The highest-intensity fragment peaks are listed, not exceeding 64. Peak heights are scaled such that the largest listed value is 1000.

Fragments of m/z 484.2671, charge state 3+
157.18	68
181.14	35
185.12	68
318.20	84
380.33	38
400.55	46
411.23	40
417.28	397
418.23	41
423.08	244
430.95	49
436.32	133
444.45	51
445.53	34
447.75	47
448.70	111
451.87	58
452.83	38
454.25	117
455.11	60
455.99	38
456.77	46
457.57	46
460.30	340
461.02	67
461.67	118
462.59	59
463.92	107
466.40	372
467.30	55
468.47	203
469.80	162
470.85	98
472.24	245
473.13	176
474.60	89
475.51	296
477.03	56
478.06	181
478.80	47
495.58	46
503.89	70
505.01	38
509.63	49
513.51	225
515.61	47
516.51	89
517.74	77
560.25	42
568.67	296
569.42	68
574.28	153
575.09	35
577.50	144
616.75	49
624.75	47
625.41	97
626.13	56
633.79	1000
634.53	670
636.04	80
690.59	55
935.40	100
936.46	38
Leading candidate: ALLQHENEVVHR[+6.0201] [very high, 99%]
Formula: C56[13C]6H101N21O19
Matched intensity: 36%
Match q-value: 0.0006
Protein: Pericentrin (Pcnt, P48725)
Taxon: Mus musculus
Precursor neutral mass: 1449.779 Da
Residues the ladder does not order: H5-E6, N7-E8
What each peak is:
a2+: 157.18
y1+: 181.14
b2+: 185.12
y2+: 318.20
y6++: 380.33
y3+: 417.28
y3+ M+1: 418.23
y10+++: 423.08
b8++: 468.47
y8++: 513.51
y4+: 516.51
y9++: 577.50
y10++: 633.79
b11++: 636.04
y11++: 690.59
b8+: 935.40
b8+ M+1: 936.46

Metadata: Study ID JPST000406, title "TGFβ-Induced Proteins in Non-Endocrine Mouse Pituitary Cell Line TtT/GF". Organism(s): Mus musculus. The sample: strain: TtT/GF; material: cultured cells; silac mix: vehicle (light) and TGFβ (heavy); fraction: fraction 14. For digestion, trypsin was used. Instrument used: LTQ Orbitrap. The fragment scans are low resolution (about ±0.5 m/z).